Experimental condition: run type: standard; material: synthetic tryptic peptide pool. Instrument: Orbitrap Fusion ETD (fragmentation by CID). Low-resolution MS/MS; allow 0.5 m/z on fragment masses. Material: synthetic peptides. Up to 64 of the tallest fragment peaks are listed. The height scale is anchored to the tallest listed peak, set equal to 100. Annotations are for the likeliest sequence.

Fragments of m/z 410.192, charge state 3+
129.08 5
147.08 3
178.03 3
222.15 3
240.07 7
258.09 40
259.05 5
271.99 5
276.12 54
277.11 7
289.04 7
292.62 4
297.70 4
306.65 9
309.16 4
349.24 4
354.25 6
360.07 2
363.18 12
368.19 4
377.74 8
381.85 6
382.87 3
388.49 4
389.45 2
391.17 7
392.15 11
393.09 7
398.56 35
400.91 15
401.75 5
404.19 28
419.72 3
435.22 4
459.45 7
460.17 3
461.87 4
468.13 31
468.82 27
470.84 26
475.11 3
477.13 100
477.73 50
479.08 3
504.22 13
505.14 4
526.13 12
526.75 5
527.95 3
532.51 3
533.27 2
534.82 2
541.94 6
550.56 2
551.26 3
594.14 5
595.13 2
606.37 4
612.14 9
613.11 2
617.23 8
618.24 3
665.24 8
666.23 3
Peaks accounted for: y1 = 147.08 | y2 = 276.12 | y3 = 391.17 | y4 = 504.22 | y5 = 617.23 | y5 2+ = 309.16 | y7 2+ = 435.22 | y8 2+ = 470.84 | b2 = 289.04 | b3 = 360.07 | b4 = 475.11 | b5 = 612.14 | b5 2+ = 306.65 | b6 2+ = 363.18 | b8 2+ = 477.13 | y1-H2O = 129.08 | y2-H2O = 258.09 | b2-NH3 = 271.99 | b8-H2O 2+ = 468.13 | p-H2O 3+ = 404.19 | y4 13C = 505.14 | b5 13C = 613.11 | y5 13C = 618.24
Peptide matches:
  C[+57.0215]QADHLLDEK 0.99
Modified residues: carbamidomethylation on C1
Calculated monoisotopic mass: 1227.5554 Da
Explained intensity: 56%
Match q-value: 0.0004
Precursor neutral mass: 1227.554 Da
Specificity: one end was not made by the enzyme